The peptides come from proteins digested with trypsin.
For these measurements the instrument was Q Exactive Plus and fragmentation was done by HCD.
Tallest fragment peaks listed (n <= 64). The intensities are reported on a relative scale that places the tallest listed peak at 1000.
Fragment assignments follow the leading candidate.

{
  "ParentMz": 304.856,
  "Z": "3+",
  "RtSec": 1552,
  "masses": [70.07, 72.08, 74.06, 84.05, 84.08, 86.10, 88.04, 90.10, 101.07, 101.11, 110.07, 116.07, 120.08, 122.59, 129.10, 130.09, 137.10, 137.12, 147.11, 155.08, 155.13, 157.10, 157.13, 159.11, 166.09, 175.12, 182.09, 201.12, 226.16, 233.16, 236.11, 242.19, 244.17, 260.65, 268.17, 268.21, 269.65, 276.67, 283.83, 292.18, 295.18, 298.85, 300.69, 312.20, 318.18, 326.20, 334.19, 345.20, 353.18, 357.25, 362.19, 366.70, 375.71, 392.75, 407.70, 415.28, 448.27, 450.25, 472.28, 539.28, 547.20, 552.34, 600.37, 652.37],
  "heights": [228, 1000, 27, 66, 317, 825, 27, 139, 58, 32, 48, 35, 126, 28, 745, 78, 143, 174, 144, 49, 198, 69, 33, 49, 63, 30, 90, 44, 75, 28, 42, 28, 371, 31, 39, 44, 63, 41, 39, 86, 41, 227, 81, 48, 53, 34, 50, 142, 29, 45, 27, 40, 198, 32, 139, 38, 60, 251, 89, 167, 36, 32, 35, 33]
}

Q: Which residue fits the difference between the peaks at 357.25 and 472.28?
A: They sit 115.03 apart, and that matches aspartate (D) (residue mass 115.03).

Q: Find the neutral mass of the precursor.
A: Multiplying (m/z − 1.00728) by 3 gives a neutral mass of 911.546 Da.

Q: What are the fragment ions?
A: 147.11 [y1 +K], 74.06 [y1^2], 244.17 [y2 +P], 122.59 [y2^2], 357.25 [y3 +L], 472.28 [y4 +D], 600.37 [y5 +K], 300.69 [y5^2], 392.75 [y7^2 +AI], 129.10 [y1-H2O], 130.09 [y1-NH3], 226.16 [y2-H2O], 292.18 [y5-NH3^2], 182.09 [b2-H2O], 295.18 [b3-H2O], 539.28 [b5-NH3], 269.65 [b5-H2O^2], 652.37 [b6-NH3], 326.20 [b6-H2O^2], 101.07 [a1], 298.85 [parent-H2O^3], 70.07 [P immonium], 84.05 [Q-NH3 immonium], 84.08 [K-NH3 immonium], 86.10 [L/I immonium], 88.04 [D immonium], 101.11 [K immonium]

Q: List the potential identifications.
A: QAIKDLPK, probability 0.99

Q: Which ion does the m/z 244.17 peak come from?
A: m/z: 244.17 | Ion: y2 | Description: the last 2 residues (PK), charge 1+

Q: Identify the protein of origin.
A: Apoptosis inhibitor 5 homolog (cass, Q9V431), residues 81 to 88.